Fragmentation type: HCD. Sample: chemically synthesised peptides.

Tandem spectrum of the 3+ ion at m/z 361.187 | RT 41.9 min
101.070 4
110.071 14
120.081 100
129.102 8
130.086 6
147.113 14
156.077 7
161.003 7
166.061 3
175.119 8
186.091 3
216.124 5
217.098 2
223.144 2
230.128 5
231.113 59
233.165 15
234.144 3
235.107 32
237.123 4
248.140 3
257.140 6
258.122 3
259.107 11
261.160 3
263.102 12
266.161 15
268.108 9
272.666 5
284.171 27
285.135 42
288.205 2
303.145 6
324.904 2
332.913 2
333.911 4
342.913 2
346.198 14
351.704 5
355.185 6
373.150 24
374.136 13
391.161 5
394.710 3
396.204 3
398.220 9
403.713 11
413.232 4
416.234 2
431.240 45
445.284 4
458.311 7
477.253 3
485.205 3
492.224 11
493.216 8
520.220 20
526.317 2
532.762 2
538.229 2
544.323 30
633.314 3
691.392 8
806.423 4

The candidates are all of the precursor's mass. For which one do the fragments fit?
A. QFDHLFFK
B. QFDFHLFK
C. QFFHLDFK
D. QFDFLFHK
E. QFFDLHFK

Answer: D

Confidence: 0.99
Peak assignments:
a1 101.070
Imm-H 110.071
Imm-F 120.081
y1-H2O 129.102
y1-NH3 130.086
y1 147.113
y3²⁺ 216.124
int. FL-CO 233.165
int. FD-CO 235.107
a2 248.140
int. FH-CO 257.140
b2-H2O 258.122
b2-NH3 259.107
int. FL 261.160
int. FD 263.102
y2-H2O 266.161
y4²⁺ 272.666
y2 284.171
int. FH 285.135
y5²⁺ 346.198
precursor-H2O³⁺ 355.185
b3-H2O 373.150
b3-NH3 374.136
b3 391.161
y6-H2O²⁺ 394.710
int. LFH 398.220
y6²⁺ 403.713
y3-H2O 413.232
y3 431.240
b4-H2O 520.220
b4 538.229
y4 544.323
y5 691.392
y6 806.423